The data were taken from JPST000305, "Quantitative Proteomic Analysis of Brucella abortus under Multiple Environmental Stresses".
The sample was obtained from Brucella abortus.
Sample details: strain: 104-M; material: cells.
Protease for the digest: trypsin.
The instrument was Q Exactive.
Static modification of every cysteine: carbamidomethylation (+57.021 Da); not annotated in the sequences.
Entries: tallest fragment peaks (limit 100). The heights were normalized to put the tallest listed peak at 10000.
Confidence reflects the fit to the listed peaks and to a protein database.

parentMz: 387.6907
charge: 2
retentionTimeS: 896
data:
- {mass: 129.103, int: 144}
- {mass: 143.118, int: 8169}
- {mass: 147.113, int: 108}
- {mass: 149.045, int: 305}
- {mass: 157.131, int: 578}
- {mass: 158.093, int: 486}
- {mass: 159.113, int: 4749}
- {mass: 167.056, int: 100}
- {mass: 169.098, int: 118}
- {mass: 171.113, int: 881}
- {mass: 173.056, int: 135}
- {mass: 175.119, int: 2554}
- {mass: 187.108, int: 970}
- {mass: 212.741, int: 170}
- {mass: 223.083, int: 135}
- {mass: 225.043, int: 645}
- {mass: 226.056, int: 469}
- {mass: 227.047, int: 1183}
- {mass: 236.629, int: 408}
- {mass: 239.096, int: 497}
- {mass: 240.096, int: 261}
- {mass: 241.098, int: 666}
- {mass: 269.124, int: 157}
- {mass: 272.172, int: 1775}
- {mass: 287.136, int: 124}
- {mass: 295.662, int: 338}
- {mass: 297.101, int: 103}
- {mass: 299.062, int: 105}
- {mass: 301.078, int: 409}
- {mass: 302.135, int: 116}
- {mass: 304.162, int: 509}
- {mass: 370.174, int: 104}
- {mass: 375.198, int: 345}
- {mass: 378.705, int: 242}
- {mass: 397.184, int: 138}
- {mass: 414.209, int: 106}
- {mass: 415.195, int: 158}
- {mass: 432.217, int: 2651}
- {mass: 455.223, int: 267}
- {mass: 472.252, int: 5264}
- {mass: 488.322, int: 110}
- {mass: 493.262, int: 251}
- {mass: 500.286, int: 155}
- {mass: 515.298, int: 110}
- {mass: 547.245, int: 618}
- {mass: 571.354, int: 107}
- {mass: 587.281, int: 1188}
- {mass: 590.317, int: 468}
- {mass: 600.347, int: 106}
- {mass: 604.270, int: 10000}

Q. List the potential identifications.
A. GIGDQER
Conf.: firm, 99%

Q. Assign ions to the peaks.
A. 143.118 -> a2+; 158.093 -> y1-NH3+; 171.113 -> b2+; 173.056 -> int GD; 175.119 -> y1+; 287.136 -> y2-NH3+; 304.162 -> y2+; 414.209 -> y3-H2O+; 415.195 -> y3-NH3+; 432.217 -> y3+; 547.245 -> y4+; 604.270 -> y5+

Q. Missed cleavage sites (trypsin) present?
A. None were missed.

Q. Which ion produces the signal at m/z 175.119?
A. The signal at m/z 175.119 is annotated y1+: the last residue (R), charge 1+.

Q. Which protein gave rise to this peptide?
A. Conserved domain protein (BruAb2_0638, Q577Y5), residues 76 to 82.